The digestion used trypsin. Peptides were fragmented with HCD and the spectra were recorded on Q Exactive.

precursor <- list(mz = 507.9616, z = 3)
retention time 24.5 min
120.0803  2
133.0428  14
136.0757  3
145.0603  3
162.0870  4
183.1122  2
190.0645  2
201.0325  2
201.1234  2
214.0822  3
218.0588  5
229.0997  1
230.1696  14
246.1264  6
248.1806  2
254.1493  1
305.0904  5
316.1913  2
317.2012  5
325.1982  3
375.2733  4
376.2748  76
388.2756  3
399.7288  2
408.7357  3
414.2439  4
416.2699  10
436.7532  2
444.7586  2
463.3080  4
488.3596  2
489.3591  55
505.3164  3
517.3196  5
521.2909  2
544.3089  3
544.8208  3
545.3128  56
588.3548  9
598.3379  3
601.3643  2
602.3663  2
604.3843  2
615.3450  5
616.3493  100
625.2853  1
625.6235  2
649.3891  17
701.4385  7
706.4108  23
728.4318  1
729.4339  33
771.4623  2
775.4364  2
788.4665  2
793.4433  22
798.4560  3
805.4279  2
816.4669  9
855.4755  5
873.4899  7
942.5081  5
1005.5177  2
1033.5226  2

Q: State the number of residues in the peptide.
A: A total of 10 residues.

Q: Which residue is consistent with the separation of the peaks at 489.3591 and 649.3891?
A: gap=160.0300; residue=cysteine (C) with carbamidomethylation; residue mass=160.0306

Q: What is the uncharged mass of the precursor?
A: The calculation (m/z − 1.00728) × 3 returns 1520.863 Da.

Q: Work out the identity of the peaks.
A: b4 = 616.3493 | y1 = 376.2748 | b3 = 545.3128 | y2 = 489.3591 | b5 = 729.4339 | y4 = 706.4108 | y5 = 793.4433 | y3 = 649.3891 | immonium C(cam) = 133.0428 | intact tag = 230.1696 | b2 = 416.2699 | b6 = 816.4669 | a4 = 588.3548 | b7 = 873.4899 | a5 = 701.4385 | b1 = 317.2012 | a3 = 517.3196 | int(SGC(cam)) = 305.0904 | int(GC(cam)) = 218.0588 | b7-H2O = 855.4755 | y3^2 = 325.1982 | b4-H2O = 598.3379 | int(SG) = 145.0603 | a2 = 388.2756 | b6-H2O = 798.4560 | a8 = 1005.5177 | y5-H2O = 775.4364 | b8 = 1033.5226 | int(GC(cam)-CO) = 190.0645 | int(LS-H2O) = 183.1122 | a6 = 788.4665 | y6-H2O^2 = 444.7586 | int(LS) = 201.1234

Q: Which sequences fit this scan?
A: (tmt)-SVEALSGC(cam)LK(tmt)
Posterior probability: 99%

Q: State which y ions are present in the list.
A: y1, y2, y3, y4 and y5.

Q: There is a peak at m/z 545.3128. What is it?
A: It is b3 at m/z 545.3128: the first 3 residues (SVE), charge 1+.

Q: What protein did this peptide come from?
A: Pyruvate kinase (At3g52990, Q94KE3), residues 42 to 51; number of other genes with the same peptide: 3.

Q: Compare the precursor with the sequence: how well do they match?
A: Since the calculated m/z is 507.9619, the error works out to -0.6 ppm.